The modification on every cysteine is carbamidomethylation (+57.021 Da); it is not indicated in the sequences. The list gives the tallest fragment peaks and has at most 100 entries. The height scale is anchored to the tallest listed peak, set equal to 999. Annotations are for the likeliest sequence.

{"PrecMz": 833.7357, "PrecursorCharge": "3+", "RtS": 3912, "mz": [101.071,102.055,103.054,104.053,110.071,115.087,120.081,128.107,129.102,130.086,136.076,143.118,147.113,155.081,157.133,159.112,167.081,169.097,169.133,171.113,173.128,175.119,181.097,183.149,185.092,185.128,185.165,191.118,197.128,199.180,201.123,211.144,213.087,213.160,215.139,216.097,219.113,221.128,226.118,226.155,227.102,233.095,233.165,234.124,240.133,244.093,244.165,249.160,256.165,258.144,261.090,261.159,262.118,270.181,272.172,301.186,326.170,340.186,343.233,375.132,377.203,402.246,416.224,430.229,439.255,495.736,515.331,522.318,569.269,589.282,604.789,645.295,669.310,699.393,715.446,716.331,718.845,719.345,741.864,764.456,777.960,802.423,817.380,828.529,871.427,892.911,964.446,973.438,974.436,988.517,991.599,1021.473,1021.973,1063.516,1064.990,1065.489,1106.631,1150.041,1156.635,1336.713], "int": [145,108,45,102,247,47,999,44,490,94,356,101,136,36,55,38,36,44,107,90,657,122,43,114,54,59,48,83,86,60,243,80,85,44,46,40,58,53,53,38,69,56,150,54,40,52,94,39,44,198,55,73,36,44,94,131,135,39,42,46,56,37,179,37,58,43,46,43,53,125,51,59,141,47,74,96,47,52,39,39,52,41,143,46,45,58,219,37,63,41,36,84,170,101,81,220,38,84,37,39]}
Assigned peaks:
102.055: imm E
110.071: imm H
120.081: imm F
143.118: int. LG-CO
155.081: int. GP
167.081: int. SP-H2O
171.113: int. LG
173.128: a2
175.119: y1
185.092: int. SP
191.118: int. FA-CO
201.123: b2
219.113: int. FA
240.133: b3-H2O
258.144: b3
272.172: y2
416.224: y4
495.736: b9(2+)
569.269: b10(2+)
604.789: b11(2+)
645.295: y6
669.310: b12(2+)
716.331: y7
718.845: b13(2+)
719.345: b13(2+) iso1
817.380: y8
964.446: y9
1021.473: y18(2+)
1021.973: y18(2+) iso1
1063.516: y10
1064.990: y19(2+)
1150.041: y21(2+)
Peptide call: SLGISPFHEFAEVVFTANDSGPR and a sodium ion in place of a proton (+21.982 Da), position not fixed by the fragments (strong)
From protein: Transthyretin (TTR, O46375) | Residues: 101-123 | Taxon: Bos taurus | Neutral mass: 2498.185 Da

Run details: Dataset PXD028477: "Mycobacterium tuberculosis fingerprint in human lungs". The study's record names Homo sapiens and Mycobacterium tuberculosis H37Rv. Proteins were digested with trypsin. Instrument used: Q Exactive HF-X.